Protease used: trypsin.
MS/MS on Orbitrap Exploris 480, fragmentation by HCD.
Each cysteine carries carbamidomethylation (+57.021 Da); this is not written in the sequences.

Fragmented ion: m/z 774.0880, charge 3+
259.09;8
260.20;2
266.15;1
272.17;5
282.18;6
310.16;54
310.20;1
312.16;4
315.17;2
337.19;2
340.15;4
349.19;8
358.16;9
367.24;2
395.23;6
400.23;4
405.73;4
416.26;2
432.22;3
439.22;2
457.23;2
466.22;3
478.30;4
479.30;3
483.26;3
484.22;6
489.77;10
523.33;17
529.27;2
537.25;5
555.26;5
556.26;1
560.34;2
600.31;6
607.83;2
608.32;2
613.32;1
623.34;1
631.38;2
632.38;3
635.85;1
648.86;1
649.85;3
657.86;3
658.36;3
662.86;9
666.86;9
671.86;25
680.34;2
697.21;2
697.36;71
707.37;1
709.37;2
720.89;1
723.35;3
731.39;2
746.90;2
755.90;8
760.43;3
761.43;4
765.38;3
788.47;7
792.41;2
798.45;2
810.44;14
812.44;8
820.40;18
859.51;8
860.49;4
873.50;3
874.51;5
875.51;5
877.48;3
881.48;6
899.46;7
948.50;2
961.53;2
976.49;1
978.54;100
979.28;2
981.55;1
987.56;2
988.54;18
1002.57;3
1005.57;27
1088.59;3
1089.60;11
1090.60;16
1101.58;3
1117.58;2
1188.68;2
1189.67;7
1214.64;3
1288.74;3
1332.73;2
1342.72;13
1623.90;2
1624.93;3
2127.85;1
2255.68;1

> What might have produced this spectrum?
1. KPPTVPPAAEK(bio)PALPAEQPR, probability 0.90

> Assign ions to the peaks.
978.54 [y9]; 697.36 [y6]; 671.86 [b11++]; 988.54 [b10]; 820.40 [internal PPAAEK(bio)]; 523.33 [b5]; 810.44 [y7]; 1342.72 [b11]; 489.77 [y9++]; 662.86 [b11-H2O++]; 666.86 [y10++]; 349.19 [y6++]; 755.90 [b13++]; 812.44 [b14++]; 859.51 [b9]; 899.46 [y15++]; 788.47 [b8]; 881.48 [y8]; 395.23 [internal PPTV]; 282.18 [internal PAL]; 484.22 [internal EK(bio)]; 600.31 [y5]; 272.17 [y2]; 555.26 [internal AEK(bio)]; 537.25 [internal AEK(bio)-H2O]; 400.23 [y3]; 405.73 [y7++]; 658.36 [y10-H2O++ isotope]; 723.35 [internal PAAEK(bio)]; 657.86 [y10-H2O++]; 1623.90 [b14]; 746.90 [b13-H2O++]; 529.27 [y4]; 337.19 [internal PPAA]; 961.53 [y9-NH3]; 680.34 [y6-NH3]; 1332.73 [y10]; 731.39 [y19+++]; 266.15 [internal PPA]